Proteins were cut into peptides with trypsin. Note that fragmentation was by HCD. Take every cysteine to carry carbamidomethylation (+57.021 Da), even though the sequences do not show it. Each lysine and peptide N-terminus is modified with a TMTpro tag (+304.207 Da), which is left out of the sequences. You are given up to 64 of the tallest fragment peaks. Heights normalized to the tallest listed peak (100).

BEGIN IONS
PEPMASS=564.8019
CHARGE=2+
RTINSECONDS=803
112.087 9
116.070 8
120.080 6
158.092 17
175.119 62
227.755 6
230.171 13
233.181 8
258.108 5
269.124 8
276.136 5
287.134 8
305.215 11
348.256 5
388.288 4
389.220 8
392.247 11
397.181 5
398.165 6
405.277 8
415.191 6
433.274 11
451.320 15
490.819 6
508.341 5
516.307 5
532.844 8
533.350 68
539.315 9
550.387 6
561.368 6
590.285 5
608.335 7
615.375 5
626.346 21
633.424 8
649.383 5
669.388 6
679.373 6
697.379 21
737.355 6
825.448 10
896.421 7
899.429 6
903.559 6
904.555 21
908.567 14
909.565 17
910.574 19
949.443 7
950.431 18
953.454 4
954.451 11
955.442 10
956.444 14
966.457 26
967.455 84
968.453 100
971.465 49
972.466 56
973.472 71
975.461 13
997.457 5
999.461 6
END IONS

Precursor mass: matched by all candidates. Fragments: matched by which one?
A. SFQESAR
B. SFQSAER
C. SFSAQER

Selected: C, SFSAQER.

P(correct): 99%
Matched peaks:
y1	175.119
y5	590.285
y6	737.355
b1	392.247
b2	539.315
b3	626.346
b4	697.379
b5	825.448
y1-NH3	158.092
y2-NH3	287.134
y3-NH3	415.191
b3-H2O	608.335
b4-H2O	679.373
a4	669.388
imm(R-NH3)	112.087
imm(F)	120.080
intact tag	305.215